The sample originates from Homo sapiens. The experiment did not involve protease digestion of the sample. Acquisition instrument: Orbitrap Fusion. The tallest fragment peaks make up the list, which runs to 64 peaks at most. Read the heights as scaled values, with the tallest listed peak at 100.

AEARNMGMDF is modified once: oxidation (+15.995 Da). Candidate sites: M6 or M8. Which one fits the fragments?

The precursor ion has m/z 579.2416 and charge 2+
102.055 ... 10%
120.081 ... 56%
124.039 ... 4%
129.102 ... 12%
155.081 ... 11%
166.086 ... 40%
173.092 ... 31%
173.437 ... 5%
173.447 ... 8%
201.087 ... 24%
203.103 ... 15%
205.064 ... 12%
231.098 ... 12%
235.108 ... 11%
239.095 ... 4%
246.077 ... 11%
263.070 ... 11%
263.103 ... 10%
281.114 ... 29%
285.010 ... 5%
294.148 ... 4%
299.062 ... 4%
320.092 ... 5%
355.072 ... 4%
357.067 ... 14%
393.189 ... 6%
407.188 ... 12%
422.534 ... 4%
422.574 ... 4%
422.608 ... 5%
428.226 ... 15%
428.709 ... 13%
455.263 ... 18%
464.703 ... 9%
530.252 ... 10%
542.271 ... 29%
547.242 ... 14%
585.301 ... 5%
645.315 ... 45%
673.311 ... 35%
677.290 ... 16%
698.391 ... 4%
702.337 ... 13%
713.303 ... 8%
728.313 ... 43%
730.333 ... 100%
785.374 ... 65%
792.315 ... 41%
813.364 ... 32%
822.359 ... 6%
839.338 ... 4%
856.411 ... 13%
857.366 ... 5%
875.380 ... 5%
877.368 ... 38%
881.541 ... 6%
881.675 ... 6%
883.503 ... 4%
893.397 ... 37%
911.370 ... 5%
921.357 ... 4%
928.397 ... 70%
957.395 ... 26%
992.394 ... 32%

The position is M8, as in AEARNMGM[Oxidation]DF. Agreement with b6 at 673.311 and b7 at 730.333 is found for M8 but not for M6.

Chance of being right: 99%
Marked peaks:
102.06  Imm-E
120.08  Imm-F
166.09  y1
173.09  a2
201.09  b2
205.06  int(GM[Oxidation])
263.07  int(M[Oxidation]D)
263.10  y2-H2O
281.11  y2
320.09  int(GM[Oxidation]D)
428.23  b4
542.27  b5
547.24  precursor-CH4SO^2
645.32  a6
673.31  b6
702.34  a7
713.30  b7-NH3
730.33  b7
813.36  b8-CH4SO
822.36  y7-CH4SO
877.37  b8
893.40  y8-CH4SO
928.40  b9-CH4SO
957.40  y8
992.39  b9